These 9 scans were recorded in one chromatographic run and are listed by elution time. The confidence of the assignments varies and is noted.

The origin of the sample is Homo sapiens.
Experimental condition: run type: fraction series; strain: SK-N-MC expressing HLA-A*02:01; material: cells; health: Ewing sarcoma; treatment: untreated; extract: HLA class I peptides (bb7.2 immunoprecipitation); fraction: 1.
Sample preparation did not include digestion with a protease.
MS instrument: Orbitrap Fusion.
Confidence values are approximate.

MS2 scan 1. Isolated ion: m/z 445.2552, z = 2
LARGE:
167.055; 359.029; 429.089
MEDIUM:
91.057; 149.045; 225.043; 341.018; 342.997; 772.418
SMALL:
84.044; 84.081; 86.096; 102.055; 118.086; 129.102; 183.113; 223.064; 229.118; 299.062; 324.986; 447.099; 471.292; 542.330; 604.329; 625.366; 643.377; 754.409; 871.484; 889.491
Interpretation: KAIASATEV - 0.85
Molecular formula: C38H68N10O14
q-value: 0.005
Protein match: Trophinin (TRO, Q12816)
Matched peaks:
84.04: E-H2O immonium
84.08: K-NH3 immonium
86.10: L/I immonium
102.06: E immonium
118.09: y1
183.11: b2-NH3
229.12: y2-H2O
471.29: b5
542.33: b6
625.37: b7-H2O
643.38: b7
754.41: b8-H2O
772.42: b8

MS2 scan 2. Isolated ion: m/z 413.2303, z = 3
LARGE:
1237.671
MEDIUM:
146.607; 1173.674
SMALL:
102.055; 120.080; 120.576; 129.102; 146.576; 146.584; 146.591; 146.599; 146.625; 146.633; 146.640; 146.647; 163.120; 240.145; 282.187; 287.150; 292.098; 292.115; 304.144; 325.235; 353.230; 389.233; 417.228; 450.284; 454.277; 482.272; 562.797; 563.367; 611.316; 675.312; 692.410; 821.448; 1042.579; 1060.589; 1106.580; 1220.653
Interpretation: RM(ox)IEEFRKL - 0.90
Molecular formula: C54H92N16O15S
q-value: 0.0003
Protein match: Transcription initiation factor TFIID subunit 1 (TAF1, P21675)
Matched peaks:
102.06: E immonium
120.08: F immonium
240.15: b2-CH4SO
282.19: y4 2+
304.14: b2
353.23: b3-CH4SO
389.23: a3
417.23: b3
482.27: b4-CH4SO
563.37: y4
611.32: b5-CH4SO
675.31: b5
692.41: y5
821.45: y6
1042.58: b8-CH4SO
1106.58: b8
1237.67: precursor

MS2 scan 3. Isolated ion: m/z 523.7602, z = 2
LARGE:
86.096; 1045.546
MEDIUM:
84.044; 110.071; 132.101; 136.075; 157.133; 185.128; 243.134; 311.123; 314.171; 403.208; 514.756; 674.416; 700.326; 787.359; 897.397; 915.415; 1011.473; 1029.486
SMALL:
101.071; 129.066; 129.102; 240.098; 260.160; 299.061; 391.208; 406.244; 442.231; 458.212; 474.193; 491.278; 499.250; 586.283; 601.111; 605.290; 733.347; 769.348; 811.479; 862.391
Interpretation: ALEQGSNSQL - 0.99
Molecular formula: C42H71N13O18
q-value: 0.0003
Protein match: Cyclic AMP-dependent transcription factor ATF-6 alpha (ATF6, P18850)
Matched peaks:
84.04: E-H2O immonium
86.10: L/I immonium
101.07: Q immonium
132.10: y1
157.13: a2
185.13: b2
243.13: y2-NH3
260.16: y2
314.17: b3
442.23: b4
499.25: b5
514.76: precursor-H2O 2+
586.28: b6
605.29: y6
700.33: b7
733.35: y7
769.35: b8-H2O
787.36: b8
862.39: y8
897.40: b9-H2O
915.42: b9

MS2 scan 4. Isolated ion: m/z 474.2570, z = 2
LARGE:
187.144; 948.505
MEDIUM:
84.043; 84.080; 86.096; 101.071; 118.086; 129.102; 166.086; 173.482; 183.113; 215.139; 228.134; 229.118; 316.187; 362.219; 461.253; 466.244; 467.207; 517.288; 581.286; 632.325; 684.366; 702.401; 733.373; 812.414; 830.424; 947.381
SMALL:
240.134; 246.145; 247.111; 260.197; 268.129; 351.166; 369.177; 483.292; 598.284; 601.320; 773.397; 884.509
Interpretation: TITPSTTQV - 0.99
Molecular formula: C40H70N10O16
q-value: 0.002
Protein match: F-actin-capping protein subunit alpha-2 (CAPZA2, P47755)
Matched peaks:
86.10: L/I immonium
101.07: Q immonium
118.09: y1
187.14: a2
215.14: b2
228.13: y2-H2O
229.12: y2-NH3
246.15: y2
316.19: b3
601.32: b6
632.33: y6
733.37: y7
812.41: b8-H2O
830.42: b8

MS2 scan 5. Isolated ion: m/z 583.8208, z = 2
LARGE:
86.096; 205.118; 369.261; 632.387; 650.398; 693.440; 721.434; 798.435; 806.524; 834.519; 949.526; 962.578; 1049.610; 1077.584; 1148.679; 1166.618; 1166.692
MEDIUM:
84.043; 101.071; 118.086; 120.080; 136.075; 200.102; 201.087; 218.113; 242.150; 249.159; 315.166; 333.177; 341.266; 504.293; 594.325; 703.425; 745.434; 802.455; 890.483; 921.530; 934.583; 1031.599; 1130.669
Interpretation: YLARIQGFQA - 0.99
Molecular formula: C54H83N15O14
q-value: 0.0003
Protein match: Double-stranded RNA-binding protein Staufen homolog 2 (STAU2, Q9NUL3)
Matched peaks:
84.04: Q-NH3 immonium
86.10: L/I immonium
101.07: Q immonium
120.08: F immonium
136.08: Y immonium
200.10: y2-H2O
201.09: y2-NH3
218.11: y2
249.16: a2
504.29: b4
745.43: b6
802.46: b7
890.48: y8
921.53: a8
949.53: b8
1077.58: b9
Another precursor seems to contribute: RVLPPSALQSV, 2+, precursor 583.85. Ions: y1 118.09, y2 205.12, y3 333.18, b3 369.26, b6 650.40, b7 721.43, y8 798.44, b8 834.52, b9 962.58, b10 1049.61

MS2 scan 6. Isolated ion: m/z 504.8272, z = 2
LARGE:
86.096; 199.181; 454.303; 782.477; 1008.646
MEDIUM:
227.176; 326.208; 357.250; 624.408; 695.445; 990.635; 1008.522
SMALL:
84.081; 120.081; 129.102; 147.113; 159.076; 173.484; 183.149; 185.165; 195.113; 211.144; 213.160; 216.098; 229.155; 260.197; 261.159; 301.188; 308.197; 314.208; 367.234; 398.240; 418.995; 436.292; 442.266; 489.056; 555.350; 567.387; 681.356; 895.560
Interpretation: LISAGLPPLK - 0.99
Molecular formula: C48H85N11O12
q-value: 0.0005
Protein match: ATP-dependent RNA helicase DHX15 (DHX15, O43143)
Matched peaks:
84.08: K-NH3 immonium
86.10: L/I immonium
129.10: y1-H2O
147.11: y1
159.08: int(SA)
183.15: int(LP-CO)
195.11: int(PP)
199.18: a2
211.14: int(LP)
216.10: int(SAG)
227.18: b2
260.20: y2
308.20: int(LPP)
314.21: b3
357.25: y3
367.23: b4-H2O
436.29: y4-H2O
442.27: b5
454.30: y4
555.35: b6
567.39: y5
624.41: y6
695.45: y7
782.48: y8
895.56: y9
1008.65: precursor

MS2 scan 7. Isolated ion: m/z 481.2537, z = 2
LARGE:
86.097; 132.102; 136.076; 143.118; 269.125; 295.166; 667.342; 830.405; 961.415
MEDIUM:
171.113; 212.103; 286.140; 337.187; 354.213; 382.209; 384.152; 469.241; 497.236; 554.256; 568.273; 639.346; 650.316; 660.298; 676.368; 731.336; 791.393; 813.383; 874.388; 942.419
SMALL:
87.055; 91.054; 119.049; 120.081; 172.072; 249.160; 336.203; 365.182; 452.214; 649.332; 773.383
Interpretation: AVDPNGIYL - 0.50; else AVDPNGLYL - 0.50
Matched peaks (top candidate):
86.10: L/I immonium
87.06: N immonium
132.10: y1
136.08: Y immonium
143.12: a2
171.11: b2
172.07: int(NG)
212.10: int(PN)
269.13: int(PNG)
286.14: b3
295.17: y2
365.18: b4-H2O
382.21: int(PNGI)
384.15: int(DPNG)
469.24: a5
497.24: b5
554.26: b6
639.35: a7
649.33: b7-H2O
650.32: b7-NH3
667.34: b7
676.37: y6
773.38: y7-H2O
791.39: y7
813.38: b8-NH3
830.41: b8

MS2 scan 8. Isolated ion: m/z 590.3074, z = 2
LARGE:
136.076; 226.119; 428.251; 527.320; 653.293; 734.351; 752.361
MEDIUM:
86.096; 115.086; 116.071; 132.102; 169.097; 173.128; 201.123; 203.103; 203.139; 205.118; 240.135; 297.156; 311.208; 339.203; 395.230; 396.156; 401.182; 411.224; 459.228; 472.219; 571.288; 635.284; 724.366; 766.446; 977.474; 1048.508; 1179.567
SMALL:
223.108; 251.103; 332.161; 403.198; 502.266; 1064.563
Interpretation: YSYPAAVPQAL - 0.99
Molecular formula: C56H82N12O16
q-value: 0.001
Protein match: RNA-binding protein 38 (RBM38, Q9H0Z9)
Matched peaks:
86.10: L/I immonium
132.10: y1
136.08: Y immonium
169.10: int(PA)
203.14: y2
223.11: a2
226.12: int(PQ)
240.14: int(PAA)
251.10: b2
297.16: int(PQA)
332.16: int(YPA)
339.20: int(PAAV)
396.16: b3-H2O
403.20: int(YPAA)
411.22: y4-NH3
428.25: y4
527.32: y5
635.28: b6-H2O
653.29: b6
724.37: a7
734.35: b7-H2O
752.36: b7
766.45: y8
977.47: b9
1048.51: b10

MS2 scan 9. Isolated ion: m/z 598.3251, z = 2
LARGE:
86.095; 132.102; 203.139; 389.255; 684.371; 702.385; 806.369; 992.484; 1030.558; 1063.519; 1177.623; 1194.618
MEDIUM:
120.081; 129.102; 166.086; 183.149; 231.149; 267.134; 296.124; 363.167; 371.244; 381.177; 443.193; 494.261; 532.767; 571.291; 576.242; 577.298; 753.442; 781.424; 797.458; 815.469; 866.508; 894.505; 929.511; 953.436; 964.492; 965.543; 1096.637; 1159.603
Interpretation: QLM(ox)SLIINTF - 0.90
Molecular formula: C54H90N12O16S
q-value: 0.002
Matched peaks:
86.10: L/I immonium
120.08: F immonium
166.09: y1
267.13: y2
363.17: y3-H2O
381.18: y3
494.26: y4
571.29: b5-H2O
684.37: b6-H2O
702.39: b6
797.46: b7-H2O
815.47: b7
929.51: b8
1030.56: b9